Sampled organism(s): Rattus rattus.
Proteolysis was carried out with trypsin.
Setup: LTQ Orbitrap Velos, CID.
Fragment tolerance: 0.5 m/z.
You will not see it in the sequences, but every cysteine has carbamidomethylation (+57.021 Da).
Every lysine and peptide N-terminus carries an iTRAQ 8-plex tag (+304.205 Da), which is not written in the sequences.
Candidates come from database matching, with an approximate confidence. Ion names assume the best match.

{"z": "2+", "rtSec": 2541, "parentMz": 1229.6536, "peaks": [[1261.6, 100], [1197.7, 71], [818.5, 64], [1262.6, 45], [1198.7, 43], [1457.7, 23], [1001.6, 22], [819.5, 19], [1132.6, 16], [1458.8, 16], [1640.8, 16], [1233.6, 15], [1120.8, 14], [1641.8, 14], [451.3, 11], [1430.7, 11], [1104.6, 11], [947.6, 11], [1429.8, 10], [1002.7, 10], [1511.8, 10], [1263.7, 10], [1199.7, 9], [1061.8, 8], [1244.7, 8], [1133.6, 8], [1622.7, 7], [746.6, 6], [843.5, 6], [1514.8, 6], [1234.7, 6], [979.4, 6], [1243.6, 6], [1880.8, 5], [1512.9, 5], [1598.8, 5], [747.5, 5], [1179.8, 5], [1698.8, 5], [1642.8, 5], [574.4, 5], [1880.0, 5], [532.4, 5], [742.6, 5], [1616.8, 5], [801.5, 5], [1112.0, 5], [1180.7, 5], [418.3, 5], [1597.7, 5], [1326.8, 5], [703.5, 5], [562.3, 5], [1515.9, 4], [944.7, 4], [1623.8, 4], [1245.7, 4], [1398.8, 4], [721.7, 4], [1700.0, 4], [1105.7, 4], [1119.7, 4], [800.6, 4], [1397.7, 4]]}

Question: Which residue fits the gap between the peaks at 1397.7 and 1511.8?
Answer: Gap: 114.1 | Match: asparagine (N) | Residue mass: 114.0

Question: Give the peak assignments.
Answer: 451.3 [y1]; 742.6 [y3]; 843.5 [y4]; 944.7 [y5]; 1001.6 [y6]; 1197.7 [y8]; 1326.8 [y9]; 1397.7 [y10]; 1511.8 [y11]; 1640.8 [y12]; 418.3 [b1]; 574.4 [b2]; 703.5 [b3]; 818.5 [b4]; 947.6 [b5]; 1132.6 [b7]; 1261.6 [b8]; 1457.7 [b10]; 1514.8 [b11]; 1880.0 [b14]; 562.3 [y2-NH3]; 1179.8 [y8-H2O]; 801.5 [b4-NH3]; 1243.6 [b8-H2O]; 1244.7 [b8-NH3]; 1597.7 [b12-H2O]; 1598.8 [b12-NH3]; 1698.8 [b13-H2O]; 1104.6 [a7]; 1233.6 [a8]; 1429.8 [a10]; 819.5 [b4 13C]; 1002.7 [y6 13C]; 1133.6 [b7 13C]; 1198.7 [y8 13C]; 1245.7 [b8-NH3 13C]; 1262.6 [b8 13C]; 1458.8 [b10 13C]; 1512.9 [y11 13C]; 1515.9 [b11 13C]; 1641.8 [y12 13C]; 1880.8 [b14 13C]

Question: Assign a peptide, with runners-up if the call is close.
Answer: LREDENAEPVGTTYQK (near certain)

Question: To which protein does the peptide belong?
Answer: Drebrin (Dbn1, Q07266, Rattus norvegicus), residues 150 to 165.

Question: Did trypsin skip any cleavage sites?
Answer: 1 altogether: after R2.

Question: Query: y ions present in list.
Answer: y1, y3, y4, y5, y6, y8, y9, y10, y11 and y12.